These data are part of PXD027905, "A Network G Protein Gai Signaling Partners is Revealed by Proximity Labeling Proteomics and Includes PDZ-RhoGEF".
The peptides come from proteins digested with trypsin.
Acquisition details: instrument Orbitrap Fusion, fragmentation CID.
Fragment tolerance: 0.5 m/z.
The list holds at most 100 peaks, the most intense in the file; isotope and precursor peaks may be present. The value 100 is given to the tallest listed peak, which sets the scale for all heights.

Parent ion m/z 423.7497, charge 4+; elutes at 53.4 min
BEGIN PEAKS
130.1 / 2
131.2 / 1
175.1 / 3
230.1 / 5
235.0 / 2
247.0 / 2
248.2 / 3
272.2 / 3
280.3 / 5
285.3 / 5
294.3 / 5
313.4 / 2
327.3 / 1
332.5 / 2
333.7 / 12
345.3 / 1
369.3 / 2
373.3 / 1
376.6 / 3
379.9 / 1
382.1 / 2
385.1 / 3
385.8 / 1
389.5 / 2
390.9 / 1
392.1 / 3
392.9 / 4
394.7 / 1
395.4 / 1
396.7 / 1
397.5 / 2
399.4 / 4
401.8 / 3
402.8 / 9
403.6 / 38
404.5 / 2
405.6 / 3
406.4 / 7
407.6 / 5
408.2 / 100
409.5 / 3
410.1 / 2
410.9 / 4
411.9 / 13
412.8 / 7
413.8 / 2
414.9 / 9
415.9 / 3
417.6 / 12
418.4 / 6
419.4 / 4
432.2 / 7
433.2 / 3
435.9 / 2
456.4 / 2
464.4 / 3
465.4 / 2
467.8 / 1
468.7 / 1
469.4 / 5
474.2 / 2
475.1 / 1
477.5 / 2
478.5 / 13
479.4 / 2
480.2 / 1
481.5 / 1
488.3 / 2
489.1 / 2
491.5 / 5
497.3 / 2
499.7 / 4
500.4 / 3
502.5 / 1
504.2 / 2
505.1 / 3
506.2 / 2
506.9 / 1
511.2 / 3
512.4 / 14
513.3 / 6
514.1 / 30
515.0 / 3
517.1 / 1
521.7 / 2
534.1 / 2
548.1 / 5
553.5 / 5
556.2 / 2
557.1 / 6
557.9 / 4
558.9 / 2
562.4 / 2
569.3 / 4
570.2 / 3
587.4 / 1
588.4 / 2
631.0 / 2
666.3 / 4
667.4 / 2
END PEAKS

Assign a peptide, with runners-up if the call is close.
1. (+229.16)-K(+229.16)PLGTAPHC(+57.02)PR [99%]

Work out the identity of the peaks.
175.1 is y1 | 272.2 is y2 | 333.7 is y5(2+) | 432.2 is y3 | 433.2 is y3 isotope | 478.5 is b5(2+) | 514.1 is b6(2+) | 569.3 is y4 | 666.3 is y5 | 667.4 is y5 isotope